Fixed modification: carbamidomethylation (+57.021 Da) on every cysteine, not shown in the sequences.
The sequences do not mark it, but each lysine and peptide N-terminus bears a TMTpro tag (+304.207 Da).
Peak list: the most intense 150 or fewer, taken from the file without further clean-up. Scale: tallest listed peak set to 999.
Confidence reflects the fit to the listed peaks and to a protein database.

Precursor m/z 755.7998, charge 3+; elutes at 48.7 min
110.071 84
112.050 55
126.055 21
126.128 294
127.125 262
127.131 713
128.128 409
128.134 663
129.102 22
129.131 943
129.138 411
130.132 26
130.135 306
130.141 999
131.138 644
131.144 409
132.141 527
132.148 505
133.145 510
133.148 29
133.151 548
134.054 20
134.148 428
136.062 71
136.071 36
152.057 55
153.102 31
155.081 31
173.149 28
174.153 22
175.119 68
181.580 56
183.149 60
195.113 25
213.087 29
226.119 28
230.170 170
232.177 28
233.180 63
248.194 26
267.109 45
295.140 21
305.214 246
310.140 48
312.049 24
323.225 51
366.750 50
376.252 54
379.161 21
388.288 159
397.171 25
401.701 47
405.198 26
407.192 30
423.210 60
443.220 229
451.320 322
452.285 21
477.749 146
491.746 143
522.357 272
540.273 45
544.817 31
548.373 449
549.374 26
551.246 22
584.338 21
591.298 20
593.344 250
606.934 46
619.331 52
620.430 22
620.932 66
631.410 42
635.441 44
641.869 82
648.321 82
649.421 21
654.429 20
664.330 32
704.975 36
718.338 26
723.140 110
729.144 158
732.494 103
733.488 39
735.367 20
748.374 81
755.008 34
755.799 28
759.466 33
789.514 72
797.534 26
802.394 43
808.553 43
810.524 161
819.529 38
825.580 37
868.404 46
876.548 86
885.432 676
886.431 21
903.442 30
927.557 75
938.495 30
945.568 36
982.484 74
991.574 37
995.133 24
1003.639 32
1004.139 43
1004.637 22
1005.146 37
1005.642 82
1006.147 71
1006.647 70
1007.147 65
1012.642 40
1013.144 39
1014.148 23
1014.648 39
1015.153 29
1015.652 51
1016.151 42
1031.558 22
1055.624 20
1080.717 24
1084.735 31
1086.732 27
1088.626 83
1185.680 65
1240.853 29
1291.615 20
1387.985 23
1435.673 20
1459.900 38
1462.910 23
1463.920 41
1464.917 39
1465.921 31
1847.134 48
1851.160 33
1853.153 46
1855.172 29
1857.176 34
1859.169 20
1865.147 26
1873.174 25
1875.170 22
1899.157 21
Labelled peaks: 126.128 (reporter); 127.125 (reporter); 127.131 (reporter); 128.128 (reporter); 128.134 (reporter); 129.131 (reporter); 129.138 (reporter); 130.132 (reporter); 130.135 (reporter); 130.141 (reporter); 131.138 (reporter); 131.144 (reporter); 132.141 (reporter); 132.148 (reporter); 133.145 (reporter); 133.148 (reporter); 133.151 (reporter); 134.148 (reporter); 226.119 (int PAG); 305.214 (cleaved tag); 376.252 (b1+); 451.320 (y1+); 548.373 (y2+); 549.374 (y2+ iso1); 620.932 (b3++); 631.410 (y3-H3PO4+); 704.975 (b5++); 723.140 (parent-H3PO4+++); 733.488 (b6++); 755.799 (parent+++); 759.466 (y5-H3PO4+); 808.553 (b2+); 810.524 (b8-H3PO4++); 927.557 (y7-H3PO4+); 945.568 (y9++); 1240.853 (b3+)
Top candidate: AKKPAGAT(ph)PK
Reliability: firm
Mods: phosphorylation on T8
Monoisotopic mass: 2264.3764 Da
Precursor error: +0.5 ppm
Cleavages seen: 7 of 9
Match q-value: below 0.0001
Protein match: Histone H1.5 (H1-5, P16401)
Taxon: Homo sapiens
Precursor neutral mass: 2264.378 Da
Order not shown by the fragments: P4-A5, A7-T8

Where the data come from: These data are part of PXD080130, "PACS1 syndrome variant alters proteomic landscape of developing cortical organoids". Species sampled: Homo sapiens. Sample details: material: cortical organoids. The digestion used trypsin. Fragmentation was carried out by HCD, with Orbitrap Fusion Lumos as the instrument.